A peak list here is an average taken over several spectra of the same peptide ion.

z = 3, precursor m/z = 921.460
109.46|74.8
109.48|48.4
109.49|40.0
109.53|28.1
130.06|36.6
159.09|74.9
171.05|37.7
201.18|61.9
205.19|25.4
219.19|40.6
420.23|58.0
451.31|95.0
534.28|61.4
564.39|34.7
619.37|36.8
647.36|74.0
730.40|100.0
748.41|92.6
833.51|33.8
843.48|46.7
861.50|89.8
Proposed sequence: (+304.21)-DNLTLWTSDMTDEAGDEIK(+304.21) - strong
PTMs: an iTRAQ 8-plex tag on the N-terminus and an iTRAQ 8-plex tag on K19
Calculated monoisotopic mass: 2761.3578 Da
Residues the ladder does not order: W6-E17
Matched peaks: 451.31 (y1); 564.39 (y2); 420.23 (b1); 534.28 (b2); 647.36 (b3); 748.41 (b4); 861.50 (b5); 730.40 (b4-H2O); 843.48 (b5-H2O); 619.37 (a3); 159.09 (Imm-W)

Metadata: Species of origin: Arabidopsis thaliana. Precursors were fragmented using HCD.